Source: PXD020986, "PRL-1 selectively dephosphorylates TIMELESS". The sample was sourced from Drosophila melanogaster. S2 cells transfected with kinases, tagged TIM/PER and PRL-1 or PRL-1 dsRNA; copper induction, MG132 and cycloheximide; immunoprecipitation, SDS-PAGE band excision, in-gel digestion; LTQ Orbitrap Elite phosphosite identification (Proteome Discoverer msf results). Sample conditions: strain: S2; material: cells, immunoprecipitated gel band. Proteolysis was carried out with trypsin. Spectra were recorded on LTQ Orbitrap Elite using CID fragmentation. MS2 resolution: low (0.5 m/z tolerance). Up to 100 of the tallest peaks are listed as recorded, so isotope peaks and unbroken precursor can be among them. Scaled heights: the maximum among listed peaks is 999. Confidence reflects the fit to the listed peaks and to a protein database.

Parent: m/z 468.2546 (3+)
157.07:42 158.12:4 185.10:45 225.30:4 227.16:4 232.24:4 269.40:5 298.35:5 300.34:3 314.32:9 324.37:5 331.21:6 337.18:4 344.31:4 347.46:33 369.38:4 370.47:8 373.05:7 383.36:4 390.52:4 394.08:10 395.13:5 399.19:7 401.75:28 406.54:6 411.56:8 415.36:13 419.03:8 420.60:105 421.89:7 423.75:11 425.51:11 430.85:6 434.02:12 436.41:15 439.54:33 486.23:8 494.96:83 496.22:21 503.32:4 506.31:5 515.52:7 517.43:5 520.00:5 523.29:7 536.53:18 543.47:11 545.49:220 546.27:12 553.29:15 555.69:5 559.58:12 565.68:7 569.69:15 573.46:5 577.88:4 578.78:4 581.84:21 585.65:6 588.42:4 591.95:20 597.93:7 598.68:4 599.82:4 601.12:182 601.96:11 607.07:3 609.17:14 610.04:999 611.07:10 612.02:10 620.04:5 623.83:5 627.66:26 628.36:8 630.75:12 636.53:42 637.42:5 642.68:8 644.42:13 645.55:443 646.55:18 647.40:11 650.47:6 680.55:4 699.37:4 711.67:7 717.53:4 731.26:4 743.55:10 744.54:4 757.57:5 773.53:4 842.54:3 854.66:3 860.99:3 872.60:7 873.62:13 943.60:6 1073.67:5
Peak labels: a2 157.07, b2 185.10, y3 347.46, y7++ 401.75, y9++ 494.96, b5-H2O 496.22, y10++ 545.49, y11-H2O++ 601.12, y11++ 610.04, y12-H2O++ 636.53, y12++ 645.55
Possible identities:
1. LAETVSRPSDTVK, 0.99
Modifications: none; Calculated monoisotopic mass: 1401.7464 Da; Source protein: Period circadian protein (per, P07663); Protein positions: 534-546